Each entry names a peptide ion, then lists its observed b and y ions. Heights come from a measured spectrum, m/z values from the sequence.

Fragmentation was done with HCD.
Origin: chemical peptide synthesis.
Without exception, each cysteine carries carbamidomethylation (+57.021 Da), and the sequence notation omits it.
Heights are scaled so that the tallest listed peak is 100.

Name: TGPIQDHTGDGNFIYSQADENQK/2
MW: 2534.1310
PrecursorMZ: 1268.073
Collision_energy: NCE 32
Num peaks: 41
147.113 4 y1
256.129 25 b3
275.171 21 y2
369.213 18 b4
389.214 68 y3
497.272 11 b5
518.257 75 y4
597.263 7 b12(2+)
612.299 25 b6
633.284 68 y5
670.797 7 b13(2+)
704.321 75 y6
749.358 54 b7
832.380 43 y7
850.405 46 b8
907.427 14 b9
919.412 100 y8
962.427 11 y17(2+)
1019.940 4 y18(2+)
1022.454 68 b10
1079.475 11 b11
1082.475 86 y9
1083.970 7 y19(2+)
1189.038 18 y21(2+)
1193.518 29 b12
1195.020 4 b22(2+)
1195.559 36 y10
1217.549 7 y22(2+)
1340.587 43 b13
1342.627 14 y11
1453.671 50 b14
1456.670 4 y12
1513.692 36 y13
1616.734 32 b15
1628.719 4 y14
1685.740 25 y15
1703.766 7 b16
1786.788 14 y16
1831.825 7 b17
1902.862 7 b18
1923.847 7 y17

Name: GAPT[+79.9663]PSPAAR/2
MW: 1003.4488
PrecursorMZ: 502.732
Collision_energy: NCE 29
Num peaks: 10
129.066 2 b2
175.119 3 y1
299.669 3 y6(2+)
414.246 9 y4
438.702 100 y8(2+)
474.221 3 y9(2+)
501.278 7 y5
598.331 56 y6
779.345 2 y7
876.398 3 y8

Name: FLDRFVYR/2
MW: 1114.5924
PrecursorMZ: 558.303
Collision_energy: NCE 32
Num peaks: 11
175.119 70 y1
338.182 5 y2
376.187 3 b3
428.227 4 y6(2+)
437.251 3 y3
532.288 100 b4
584.319 96 y4
679.356 38 b5
778.425 42 b6
855.447 6 y6
941.488 26 b7

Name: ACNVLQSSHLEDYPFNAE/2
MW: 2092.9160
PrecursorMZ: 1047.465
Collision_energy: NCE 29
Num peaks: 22
219.098 7 y2
232.075 14 b2
333.140 17 y3
346.118 23 b3
445.186 27 b4
558.270 11 b5
577.262 100 y5
677.806 9 b12(2+)
686.329 3 b6
740.325 15 y6
759.338 4 b13(2+)
807.865 4 b14(2+)
973.939 11 b17(2+)
997.452 8 b9
1110.536 16 b10
1239.579 19 b11
1354.606 40 b12
1408.602 7 y12
1517.669 83 b13
1536.660 3 y13
1649.744 3 y14
1761.790 10 b15

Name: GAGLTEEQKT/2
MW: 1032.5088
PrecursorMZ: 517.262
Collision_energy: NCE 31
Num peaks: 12
120.066 29 y1
129.066 32 b2
186.087 41 b3
248.160 34 y2
368.180 10 y6(2+)
376.219 11 y3
505.262 15 y4
634.304 34 y5
735.352 100 y6
786.363 10 b8
848.436 12 y7
905.457 51 y8